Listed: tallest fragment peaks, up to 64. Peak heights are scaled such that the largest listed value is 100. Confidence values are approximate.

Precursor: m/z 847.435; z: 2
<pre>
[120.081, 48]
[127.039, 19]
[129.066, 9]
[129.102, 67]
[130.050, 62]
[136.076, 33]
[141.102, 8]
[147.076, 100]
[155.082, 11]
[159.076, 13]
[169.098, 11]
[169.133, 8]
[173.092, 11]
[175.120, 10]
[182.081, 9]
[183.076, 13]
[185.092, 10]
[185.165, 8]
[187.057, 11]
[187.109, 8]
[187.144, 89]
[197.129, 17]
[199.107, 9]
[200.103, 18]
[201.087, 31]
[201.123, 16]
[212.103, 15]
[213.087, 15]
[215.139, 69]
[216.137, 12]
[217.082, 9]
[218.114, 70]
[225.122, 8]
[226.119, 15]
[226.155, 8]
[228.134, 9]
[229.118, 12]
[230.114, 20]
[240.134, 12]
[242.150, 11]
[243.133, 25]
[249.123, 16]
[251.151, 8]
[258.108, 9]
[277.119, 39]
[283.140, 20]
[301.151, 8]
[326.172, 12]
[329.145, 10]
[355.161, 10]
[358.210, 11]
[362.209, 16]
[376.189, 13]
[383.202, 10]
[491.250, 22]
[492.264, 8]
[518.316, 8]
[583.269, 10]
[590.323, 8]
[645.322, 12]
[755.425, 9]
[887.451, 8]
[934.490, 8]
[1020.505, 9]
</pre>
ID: TLFEVSKETAQLEAQ
Confidence: 0.99
Formula: C74H120N18O27 | Theoretical neutral mass: 1692.8570 Da | Observed mass: 1692.855 Da | Residues whose order the peaks leave open: T1-L2, S6-E8, T9-E13
Annotated peaks:
<pre>
[120.081, 48] (imm(F))
[127.039, 19] (?)
[129.066, 9] (y1-H2O)
[129.102, 67] (?)
[130.050, 62] (y1-NH3)
[136.076, 33] (?)
[141.102, 8] (?)
[147.076, 100] (y1)
[155.082, 11] (internal TA-H2O)
[159.076, 13] (?)
[169.098, 11] (internal VS-H2O)
[169.133, 8] (?)
[173.092, 11] (internal TA)
[175.120, 10] (?)
[182.081, 9] (?)
[183.076, 13] (?)
[185.092, 10] (?)
[185.165, 8] (?)
[187.057, 11] (?)
[187.109, 8] (internal VS)
[187.144, 89] (a2)
[197.129, 17] (b2-H2O)
[199.107, 9] (?)
[200.103, 18] (y2-H2O)
[201.087, 31] (y2-NH3)
[201.123, 16] (internal EV-CO)
[212.103, 15] (?)
[213.087, 15] (?)
[215.139, 69] (b2)
[216.137, 12] (internal SK)
[217.082, 9] (?)
[218.114, 70] (y2)
[225.122, 8] (internal LE-H2O)
[226.119, 15] (?)
[226.155, 8] (?)
[228.134, 9] (?)
[229.118, 12] (internal EV)
[230.114, 20] (?)
[240.134, 12] (?)
[242.150, 11] (internal QL)
[243.133, 25] (internal LE)
[249.123, 16] (internal FE-CO)
[251.151, 8] (?)
[258.108, 9] (?)
[277.119, 39] (internal FE)
[283.140, 20] (internal TAQ-H2O)
[301.151, 8] (internal TAQ)
[326.172, 12] (?)
[329.145, 10] (y3-H2O)
[355.161, 10] (?)
[358.210, 11] (?)
[362.209, 16] (b3)
[376.189, 13] (internal FEV)
[383.202, 10] (?)
[491.250, 22] (b4)
[492.264, 8] (?)
[518.316, 8] (?)
[583.269, 10] (?)
[590.323, 8] (b5)
[645.322, 12] (?)
[755.425, 9] (?)
[887.451, 8] (?)
[934.490, 8] (b8)
[1020.505, 9] (?)
</pre>

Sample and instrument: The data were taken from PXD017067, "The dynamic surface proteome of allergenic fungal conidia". Sample conditions: organism: Alternaria alternata; material: resting conidia. Digestion protease: trypsin. Acquisition instrument: Q Exactive.